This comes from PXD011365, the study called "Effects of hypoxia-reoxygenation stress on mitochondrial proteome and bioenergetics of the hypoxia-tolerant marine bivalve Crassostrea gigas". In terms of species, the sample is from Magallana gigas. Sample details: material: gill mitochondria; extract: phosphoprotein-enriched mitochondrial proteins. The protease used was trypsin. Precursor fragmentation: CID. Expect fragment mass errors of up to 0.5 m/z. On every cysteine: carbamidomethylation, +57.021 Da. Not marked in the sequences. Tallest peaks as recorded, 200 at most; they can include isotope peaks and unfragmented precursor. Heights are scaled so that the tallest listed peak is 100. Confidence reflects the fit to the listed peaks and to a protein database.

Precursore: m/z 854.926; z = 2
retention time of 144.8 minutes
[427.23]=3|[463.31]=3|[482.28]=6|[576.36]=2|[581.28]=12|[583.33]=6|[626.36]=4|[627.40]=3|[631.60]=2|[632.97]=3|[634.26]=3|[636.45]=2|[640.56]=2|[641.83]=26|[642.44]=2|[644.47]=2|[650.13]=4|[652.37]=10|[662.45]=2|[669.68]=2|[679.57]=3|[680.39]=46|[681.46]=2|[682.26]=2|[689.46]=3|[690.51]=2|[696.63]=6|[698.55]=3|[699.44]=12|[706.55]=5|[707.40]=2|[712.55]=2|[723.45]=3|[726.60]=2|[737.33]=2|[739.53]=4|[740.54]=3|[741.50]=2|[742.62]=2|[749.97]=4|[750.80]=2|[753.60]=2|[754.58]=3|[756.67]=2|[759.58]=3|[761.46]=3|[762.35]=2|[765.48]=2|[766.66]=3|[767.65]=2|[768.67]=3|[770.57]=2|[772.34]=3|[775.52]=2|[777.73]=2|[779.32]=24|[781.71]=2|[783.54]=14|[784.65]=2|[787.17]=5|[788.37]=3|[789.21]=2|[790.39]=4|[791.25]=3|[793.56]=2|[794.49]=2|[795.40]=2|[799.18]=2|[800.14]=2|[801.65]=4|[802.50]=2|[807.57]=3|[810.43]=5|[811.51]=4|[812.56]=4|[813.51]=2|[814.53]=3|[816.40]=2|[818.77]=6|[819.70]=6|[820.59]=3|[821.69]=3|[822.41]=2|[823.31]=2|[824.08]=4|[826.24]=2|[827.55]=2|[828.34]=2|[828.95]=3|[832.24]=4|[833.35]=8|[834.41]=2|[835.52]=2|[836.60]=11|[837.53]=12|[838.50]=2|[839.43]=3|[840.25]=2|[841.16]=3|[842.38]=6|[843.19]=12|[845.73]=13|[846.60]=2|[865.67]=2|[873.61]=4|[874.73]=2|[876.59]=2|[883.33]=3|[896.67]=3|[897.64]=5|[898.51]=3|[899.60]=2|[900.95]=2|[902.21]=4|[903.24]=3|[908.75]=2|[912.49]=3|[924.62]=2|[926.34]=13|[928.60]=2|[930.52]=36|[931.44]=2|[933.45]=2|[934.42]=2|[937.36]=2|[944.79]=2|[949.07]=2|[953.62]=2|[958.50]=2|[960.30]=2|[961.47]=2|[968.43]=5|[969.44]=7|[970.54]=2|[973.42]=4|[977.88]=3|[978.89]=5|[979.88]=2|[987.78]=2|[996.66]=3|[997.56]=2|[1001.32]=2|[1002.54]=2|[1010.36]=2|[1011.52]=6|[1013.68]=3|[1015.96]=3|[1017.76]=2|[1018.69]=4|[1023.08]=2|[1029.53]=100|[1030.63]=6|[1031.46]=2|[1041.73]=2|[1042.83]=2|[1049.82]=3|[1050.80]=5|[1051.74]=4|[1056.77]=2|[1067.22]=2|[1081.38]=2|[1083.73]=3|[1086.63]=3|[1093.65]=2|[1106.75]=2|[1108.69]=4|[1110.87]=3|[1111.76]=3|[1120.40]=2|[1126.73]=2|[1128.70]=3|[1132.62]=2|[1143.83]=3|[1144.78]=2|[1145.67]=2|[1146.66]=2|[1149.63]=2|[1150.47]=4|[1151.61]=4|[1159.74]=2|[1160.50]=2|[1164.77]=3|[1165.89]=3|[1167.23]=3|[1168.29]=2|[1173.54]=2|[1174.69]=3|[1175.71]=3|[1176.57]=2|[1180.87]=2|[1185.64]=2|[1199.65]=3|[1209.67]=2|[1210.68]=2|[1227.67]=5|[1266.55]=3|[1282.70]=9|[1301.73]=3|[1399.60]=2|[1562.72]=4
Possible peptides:
- (pyro)-QVTDPGVVFSLTGDYK	0.99
PTMs: cyclisation to pyroglutamate on the N-terminus
Explained intensity: 42%
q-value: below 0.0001
Measured neutral mass: 1707.837 Da
Order taken from the database: Q1-T3, S10-L11, G13-Y15
Annotation: b4 (427.23), y4 (482.28), b6 (581.28), y5 (583.33), y12^2 (641.83), a7 (652.37), b7-H2O (662.45), b7 (680.39), b7 M+1 (681.46), y13^2 (699.44), b8-H2O (761.46), b8 (779.32), y7 (783.54), y7 M+1 (784.65), precursor-H2O^2 (845.73), y8-H2O (912.49), b9 (926.34), y8 (930.52), y8 M+1 (931.44), y9-H2O (1011.52), y9 (1029.53), y9 M+1 (1030.63), y10 (1128.70), y11 (1185.64), b12-H2O (1209.67), b12 (1227.67), y12 (1282.70), b15 (1562.72)